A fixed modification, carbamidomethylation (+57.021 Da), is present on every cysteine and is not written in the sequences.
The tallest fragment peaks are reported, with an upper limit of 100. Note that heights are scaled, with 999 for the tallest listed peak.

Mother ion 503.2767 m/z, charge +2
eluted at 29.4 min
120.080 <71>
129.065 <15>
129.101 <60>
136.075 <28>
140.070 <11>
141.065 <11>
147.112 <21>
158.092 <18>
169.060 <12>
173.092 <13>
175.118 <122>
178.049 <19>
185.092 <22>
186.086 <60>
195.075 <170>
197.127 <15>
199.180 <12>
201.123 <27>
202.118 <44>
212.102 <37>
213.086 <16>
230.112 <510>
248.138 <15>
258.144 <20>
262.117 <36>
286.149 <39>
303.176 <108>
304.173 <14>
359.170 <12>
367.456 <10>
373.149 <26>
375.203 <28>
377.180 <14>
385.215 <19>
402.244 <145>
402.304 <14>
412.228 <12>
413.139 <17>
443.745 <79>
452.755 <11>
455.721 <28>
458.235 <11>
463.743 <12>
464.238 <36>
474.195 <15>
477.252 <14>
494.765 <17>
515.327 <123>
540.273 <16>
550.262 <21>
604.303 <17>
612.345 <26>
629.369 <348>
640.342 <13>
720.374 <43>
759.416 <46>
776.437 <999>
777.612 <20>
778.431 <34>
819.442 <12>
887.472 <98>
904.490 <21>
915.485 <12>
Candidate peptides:
1. TQFNLVQR (confidence 0.99)
Chemical formula: C44H72N14O13; Calculated mass: 1004.5403 Da; Precursor error: -1.5 ppm; Share of listed intensity explained: 75%; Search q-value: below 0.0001; Protein's organism: Caenorhabditis elegans
Interpreted peaks: 120.08 Imm-F; 158.09 y(1)-NH3; 175.12 y(1); 202.12 a(2); 212.10 b(2)-H2O; 213.09 b(2)-NH3; 230.11 b(2); 262.12 internal FN; 286.15 y(2)-NH3; 303.18 y(2); 359.17 b(3)-H2O; 375.20 internal FNL; 377.18 b(3); 385.22 y(3)-NH3; 402.24 y(3); 452.76 y(7)++; 474.20 b(4)-NH3; 494.77 p-NH3++; 515.33 y(4); 604.30 b(5); 612.35 y(5)-NH3; 629.37 y(5); 759.42 y(6)-NH3; 776.44 y(6); 887.47 y(7)-NH3; 904.49 y(7)

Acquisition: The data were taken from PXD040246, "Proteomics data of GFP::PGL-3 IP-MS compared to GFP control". Derived from Caenorhabditis elegans. The sample: material: embryos; treatment: heat stress (26 °C); extract: GFP-Trap immunoprecipitation. Peptides were produced with trypsin as the protease. Precursors were fragmented using HCD; instrument: Orbitrap Exploris 480.